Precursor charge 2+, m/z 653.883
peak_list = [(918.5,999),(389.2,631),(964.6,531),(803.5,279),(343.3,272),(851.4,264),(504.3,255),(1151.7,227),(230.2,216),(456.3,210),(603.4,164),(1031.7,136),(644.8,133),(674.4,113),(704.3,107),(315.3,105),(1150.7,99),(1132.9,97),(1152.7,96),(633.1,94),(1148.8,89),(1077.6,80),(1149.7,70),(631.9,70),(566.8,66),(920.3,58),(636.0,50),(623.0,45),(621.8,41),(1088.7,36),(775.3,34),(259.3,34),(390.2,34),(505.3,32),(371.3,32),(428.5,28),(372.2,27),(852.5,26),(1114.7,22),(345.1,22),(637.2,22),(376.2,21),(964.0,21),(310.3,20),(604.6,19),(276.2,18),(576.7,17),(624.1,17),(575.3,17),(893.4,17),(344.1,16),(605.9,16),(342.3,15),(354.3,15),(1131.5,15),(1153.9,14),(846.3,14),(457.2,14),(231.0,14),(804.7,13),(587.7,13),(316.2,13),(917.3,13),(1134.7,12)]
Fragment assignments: 276.2 is y2 +TR; 389.2 is y3 +L; 504.3 is y4 +D; 704.3 is y6 +AE; 851.4 is y7 +F; 964.6 is y8 +L; 343.3 is b1 +(+229.16)-I; 456.3 is b2 +L; 603.4 is b3 +F; 674.4 is b4 +A; 803.5 is b5 +E; 918.5 is b6 +D; 1031.7 is b7 +L; 259.3 is y2-NH3; 371.3 is y3-H2O; 1114.7 is b8-H2O; 315.3 is a1; 644.8 is prec-H2O++; 390.2 is y3 isotope; 457.2 is b2 isotope; 505.3 is y4 isotope; 604.6 is b3 isotope; 804.7 is b5 isotope; 852.5 is y7 isotope
Candidate: (+229.16)-ILFAEDLTR
How sure: confident
Formula: C57[13C]4H100N13[15N]O17; Calculated mass: 1305.7495 Da; Share of listed intensity explained: 70%; Bonds covered: 7 of 8; Source protein: Vacuolar protein sorting-associated protein 11 homolog (PAPYR_4711, A0ABQ8UJK0); Protein positions: 164-172; Taxon: Paratrimastix pyriformis; Stretches of unproven order: T8-R9

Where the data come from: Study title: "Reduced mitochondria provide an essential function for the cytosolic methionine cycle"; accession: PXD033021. Organism(s): Paratrimastix pyriformis. Proteolysis was carried out with trypsin. Data were collected with CID fragmentation on Orbitrap Fusion. Low-resolution MS/MS; allow 0.5 m/z on fragment masses.